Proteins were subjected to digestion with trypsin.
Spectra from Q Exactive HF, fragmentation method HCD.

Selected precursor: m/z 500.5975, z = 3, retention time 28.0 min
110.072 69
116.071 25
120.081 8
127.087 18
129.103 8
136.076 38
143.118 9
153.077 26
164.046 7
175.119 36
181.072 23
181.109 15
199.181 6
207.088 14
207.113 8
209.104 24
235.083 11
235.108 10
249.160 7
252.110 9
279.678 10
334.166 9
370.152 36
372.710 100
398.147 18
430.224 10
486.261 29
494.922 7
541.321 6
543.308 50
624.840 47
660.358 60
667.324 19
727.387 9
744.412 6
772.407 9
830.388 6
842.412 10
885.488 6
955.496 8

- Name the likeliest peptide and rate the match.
  [Carbamyl]-HAYLLDGENLRR, 90%

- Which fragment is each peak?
  imm H 110.072 | imm Y 136.076 | a1 153.077 | y1 175.119 | b1 181.072 | int(AY-CO) 207.113 | int(AY) 235.108 | b2 252.110 | y4^2 279.678 | y6^2 372.710 | y7^2 430.224 | parent-NH3^3 494.922 | y4-NH3 541.321 | y9^2 543.308 | y10^2 624.840 | y11^2 660.358 | y6-NH3 727.387 | y6 744.412 | y7-NH3 842.412 | y8-NH3 955.496

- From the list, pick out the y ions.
  y1, y4, y6, y7, y9, y10 and y11.

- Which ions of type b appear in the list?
  b1 and b2.